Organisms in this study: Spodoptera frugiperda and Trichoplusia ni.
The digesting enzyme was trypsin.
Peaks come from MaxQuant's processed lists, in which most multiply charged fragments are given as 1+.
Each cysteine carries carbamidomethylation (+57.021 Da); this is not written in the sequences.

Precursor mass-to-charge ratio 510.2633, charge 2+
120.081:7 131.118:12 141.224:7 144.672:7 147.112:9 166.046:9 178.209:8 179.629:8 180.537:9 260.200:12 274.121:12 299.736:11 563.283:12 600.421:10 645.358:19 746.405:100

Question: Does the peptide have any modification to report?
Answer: No.

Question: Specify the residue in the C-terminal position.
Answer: K = lysine.

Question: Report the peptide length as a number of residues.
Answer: Residue count: 9.

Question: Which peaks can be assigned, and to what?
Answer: 147.112 -> y1+, 260.200 -> y2+, 645.358 -> y6+, 746.405 -> y7+, 274.121 -> b2+

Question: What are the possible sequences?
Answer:
  LCTAQGELK	very strong

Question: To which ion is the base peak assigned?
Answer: Assignment for m/z 746.405: y7+, i.e. the last 7 residues (TAQGELK), charge 1+.

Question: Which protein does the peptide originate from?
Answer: Methyltransferase-like protein 17, mitochondrial (LOC118278847, A0A9R0ER58, Spodoptera frugiperda), residues 403 to 411 (not unique: other genes encoding it, 2).

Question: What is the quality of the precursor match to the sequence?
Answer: A theoretical m/z of 510.2631 puts the error at +0.3 ppm.